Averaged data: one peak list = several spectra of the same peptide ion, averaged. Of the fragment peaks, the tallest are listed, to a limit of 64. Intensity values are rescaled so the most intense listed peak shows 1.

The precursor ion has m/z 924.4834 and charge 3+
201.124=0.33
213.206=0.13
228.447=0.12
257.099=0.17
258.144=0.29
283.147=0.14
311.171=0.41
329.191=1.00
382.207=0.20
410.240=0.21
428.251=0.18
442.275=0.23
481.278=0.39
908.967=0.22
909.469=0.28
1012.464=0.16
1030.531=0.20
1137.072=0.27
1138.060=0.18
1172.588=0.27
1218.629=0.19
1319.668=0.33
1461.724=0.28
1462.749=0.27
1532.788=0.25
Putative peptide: TVGAVALDLDGNLAAATSTGGMTNKLPGR, 0.90
Calculated monoisotopic mass: 2770.4283 Da
Bonds covered: 12 of 28
Source protein: Isoaspartyl peptidase (iaaA, P37595)
Organism: Escherichia coli
Order taken from the database: T1-V2, L7-D10, G11-L13, S18-T19, G20-K25, L26-R29
Assignments:
329.191	b4
311.171	b4-H2O
481.278	b6-H2O
201.124	b2
1319.668	y13
258.144	b3
909.469	y19 2+ M+1
1461.724	y15
1462.749	y15 M+1
1137.072	y23 2+
1172.588	y24 2+
1532.788	y16
442.275	y4
908.967	y19 2+
410.240	b5-H2O
1030.531	y10
1218.629	y12
428.251	b5

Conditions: The sample was sourced from Escherichia coli. Fragmentation was carried out by HCD.